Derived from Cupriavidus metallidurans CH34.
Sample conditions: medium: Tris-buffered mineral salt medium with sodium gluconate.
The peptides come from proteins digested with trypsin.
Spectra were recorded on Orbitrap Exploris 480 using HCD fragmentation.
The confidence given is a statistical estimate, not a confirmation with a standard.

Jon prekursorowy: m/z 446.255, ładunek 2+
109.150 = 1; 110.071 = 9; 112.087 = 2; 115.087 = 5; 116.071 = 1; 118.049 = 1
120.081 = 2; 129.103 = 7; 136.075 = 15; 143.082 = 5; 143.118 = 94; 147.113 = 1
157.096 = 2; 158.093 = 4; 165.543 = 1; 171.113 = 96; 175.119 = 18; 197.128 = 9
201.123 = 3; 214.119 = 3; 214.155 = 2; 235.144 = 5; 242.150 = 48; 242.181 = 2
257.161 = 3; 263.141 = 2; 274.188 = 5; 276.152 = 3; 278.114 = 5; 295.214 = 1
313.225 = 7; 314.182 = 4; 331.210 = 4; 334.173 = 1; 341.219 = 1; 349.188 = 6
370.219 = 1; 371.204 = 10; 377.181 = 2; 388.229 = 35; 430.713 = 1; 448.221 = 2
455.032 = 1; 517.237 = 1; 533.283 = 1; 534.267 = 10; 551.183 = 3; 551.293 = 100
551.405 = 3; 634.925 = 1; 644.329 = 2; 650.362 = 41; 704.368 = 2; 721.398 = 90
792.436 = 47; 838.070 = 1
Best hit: VAAVYGGVR (prob. 99%)
Modifications: none; Elemental formula: C40H66N12O11; Bond coverage: 8 of 8; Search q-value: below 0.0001; Protein: LysM domain-containing protein (Rmet_3566, Q1LHD8); Protein positions: 266-274; Taxon: Cupriavidus metallidurans; Observed mass: 890.495 Da
Peaks accounted for: 112.087 = Imm-R-17, 115.087 = AA-28 internal, 129.103 = GV-28 internal, 136.075 = Imm-Y, 143.082 = AA internal, 143.118 = a2, 157.096 = GV internal, 158.093 = y1-17, 171.113 = b2, 175.119 = y1, 214.119 = GGV internal, 214.155 = a3, 235.144 = VY-28 internal, 242.150 = b3, 257.161 = y2-17, 263.141 = VY internal, 274.188 = y2, 276.152 = y5^2+, 278.114 = YGG internal, 313.225 = a4, 314.182 = y3-17, 331.210 = y3, 334.173 = AVY internal, 341.219 = b4, 370.219 = y4-18, 371.204 = y4-17, 377.181 = VYGG internal, 388.229 = y4, 534.267 = y5-17, 551.293 = y5, 650.362 = y6, 704.368 = y7-17, 721.398 = y7, 792.436 = y8